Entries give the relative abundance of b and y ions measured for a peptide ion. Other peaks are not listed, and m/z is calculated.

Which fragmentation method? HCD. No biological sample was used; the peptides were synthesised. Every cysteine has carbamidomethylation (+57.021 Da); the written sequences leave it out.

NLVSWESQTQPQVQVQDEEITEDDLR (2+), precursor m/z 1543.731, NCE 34
175.12 27 y1
228.13 42 b2
288.20 100 y2
327.20 42 b3
403.23 29 y3
414.23 13 b4
518.26 15 y4
647.30 12 y5
729.36 9 b6
748.35 36 y6
861.43 24 y7
990.47 16 y8
1045.49 8 b9
1119.52 36 y9
1173.55 5 b10
1234.54 23 y10
1362.60 24 y11
1461.67 14 y12
1589.73 19 y13
1913.91 36 y16

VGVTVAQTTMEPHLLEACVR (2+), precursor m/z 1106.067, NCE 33
157.10 7 b2
175.12 12 y1
256.17 12 b3
274.19 3 y2
357.21 31 b4
434.22 6 y3
456.28 8 b5
505.26 28 y4
527.32 6 b6
634.30 16 y5
655.38 4 b7
728.36 2 y12^2
747.38 23 y6
860.47 13 y7
997.52 7 y8
1094.58 100 y9
1117.56 2 b11
1223.62 25 y10
1351.67 2 b13
1354.66 14 y11
1455.71 20 y12
1556.76 17 y13
1684.81 8 y14
1755.85 12 y15
1854.92 2 y16

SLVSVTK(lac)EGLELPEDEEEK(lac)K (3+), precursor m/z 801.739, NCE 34
147.11 8 y1
201.12 35 b2
300.19 9 b3
347.23 23 y2
387.22 4 b4
476.27 8 y3
486.29 2 b5
538.24 42 y8^2
587.34 2 b6
594.79 3 y9^2
605.31 9 y4
734.36 11 y5
849.38 23 y6
916.50 4 b8
973.52 7 b9
978.43 19 y7
1075.48 100 y8
1086.60 2 b10
1188.56 13 y9
1215.65 4 b11
1317.61 7 y10
1487.71 4 y12
1616.75 2 y13

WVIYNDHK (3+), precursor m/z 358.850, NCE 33
147.11 100 y1
284.17 80 y2
286.15 17 b2
399.20 12 y3
513.24 22 y4
676.30 30 y5
789.39 12 y6

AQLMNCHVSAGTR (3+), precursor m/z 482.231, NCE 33
175.12 62 y1
200.10 73 b2
333.19 19 y3
364.20 15 y7^2
404.23 15 y4
444.21 23 y8^2
491.26 100 y5
501.23 34 y9^2
566.75 30 y10^2
590.33 58 y6
623.29 42 y11^2
727.38 45 y7
887.42 29 y8
1001.46 33 y9

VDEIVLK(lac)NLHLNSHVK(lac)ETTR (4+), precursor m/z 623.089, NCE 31
175.12 34 y1
215.10 83 b2
276.17 8 y2
344.15 44 b3
377.21 6 y3
403.22 11 y6^2
457.23 22 b4
465.24 5 y11^3
471.75 5 y7^2
502.94 4 y12^3
506.26 7 y4
515.27 5 y8^2
556.30 4 b5
562.31 8 b14^3
572.29 6 y9^2
595.33 10 b15^3
607.66 15 y14^3
617.35 15 b10^2
628.83 18 y10^2
645.35 100 y15^3
662.03 5 b16^3
678.38 86 y16^3
697.36 31 y11^2
706.37 14 y5
716.07 10 y17^3
753.90 17 y12^2
772.41 12 b19^3
797.43 11 y19^3
805.44 22 y6
810.93 33 y13^2
869.50 5 b7
892.49 2 b15^2
910.98 78 y14^2
942.50 5 y7
967.53 37 y15^2
1017.06 33 y16^2
1029.53 4 y8
1073.60 8 y17^2
1143.58 15 y9
1256.66 4 y10
1393.72 7 y11
1506.80 1 y12

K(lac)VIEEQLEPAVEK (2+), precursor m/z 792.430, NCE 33
147.11 7 y1
276.16 10 y2
300.19 58 b2
375.22 6 y3
413.28 19 b3
446.26 3 y4
542.32 6 b4
543.31 100 y5
671.36 4 b5
672.36 16 y6
785.44 11 y7
799.42 3 b6
912.50 3 b7
913.50 11 y8
1041.55 4 b8
1042.54 23 y9
1171.58 30 y10
1284.67 41 y11
1383.74 5 y12

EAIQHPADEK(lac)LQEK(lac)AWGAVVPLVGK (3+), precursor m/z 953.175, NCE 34
147.11 10 y1
201.09 2 b2
204.13 26 y2
303.20 22 y3
513.34 100 y5
579.29 14 b5
596.29 3 b10^2
612.41 16 y6
711.48 10 y7
747.38 3 b7
782.51 8 y8
839.53 30 y9
862.41 7 b8
991.45 11 b9
1025.61 21 y10
1038.51 4 b17^2
1096.65 15 y11
1191.56 22 b10
1296.77 4 y12
1304.65 17 b11
1432.71 11 b12
1561.75 16 b13
1832.90 4 b15

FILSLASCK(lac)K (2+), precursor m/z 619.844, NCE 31
147.11 15 y1
261.16 100 b2
347.23 27 y2
374.24 10 b3
461.28 8 b4
546.79 2 b9^2
574.36 2 b5
732.43 1 b7